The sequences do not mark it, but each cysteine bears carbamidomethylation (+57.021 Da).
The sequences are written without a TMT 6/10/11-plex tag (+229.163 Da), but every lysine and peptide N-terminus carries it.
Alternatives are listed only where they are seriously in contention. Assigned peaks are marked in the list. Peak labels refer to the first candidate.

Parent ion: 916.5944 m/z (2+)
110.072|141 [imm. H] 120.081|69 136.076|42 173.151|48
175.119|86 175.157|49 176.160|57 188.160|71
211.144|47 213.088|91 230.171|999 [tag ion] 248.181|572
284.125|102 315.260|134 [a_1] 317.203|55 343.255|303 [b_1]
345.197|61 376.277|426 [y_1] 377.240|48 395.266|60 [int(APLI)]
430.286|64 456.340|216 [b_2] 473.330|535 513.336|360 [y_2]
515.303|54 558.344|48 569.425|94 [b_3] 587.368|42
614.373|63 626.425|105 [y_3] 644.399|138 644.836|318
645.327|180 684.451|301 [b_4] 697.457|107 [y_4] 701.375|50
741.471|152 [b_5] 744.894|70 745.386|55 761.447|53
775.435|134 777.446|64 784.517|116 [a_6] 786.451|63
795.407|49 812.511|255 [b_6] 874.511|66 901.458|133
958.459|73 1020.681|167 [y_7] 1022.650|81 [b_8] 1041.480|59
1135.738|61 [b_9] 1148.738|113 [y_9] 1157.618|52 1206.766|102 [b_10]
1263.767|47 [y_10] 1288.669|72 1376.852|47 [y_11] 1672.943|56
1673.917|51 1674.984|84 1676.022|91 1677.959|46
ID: LLLDGAPLIAIHK (prob. 0.99)
Monoisotopic mass: 1831.1701 Da
Matched intensity: 51%
Bonds covered: 11 of 12
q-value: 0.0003
Measured neutral mass: 1831.174 Da
Order taken from the database: P7-L8

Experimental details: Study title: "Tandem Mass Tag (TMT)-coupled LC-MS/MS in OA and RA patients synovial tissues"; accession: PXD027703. Sample: Homo sapiens. Experimental condition: run type: fraction series; material: synovial tissue; mixed groups: rheumatoid arthritis pools and osteoarthritis pools; extract: high pH reversed-phase peptide fraction. Digestion protease: trypsin. Instrument used: Q Exactive. Fragmentation used: HCD.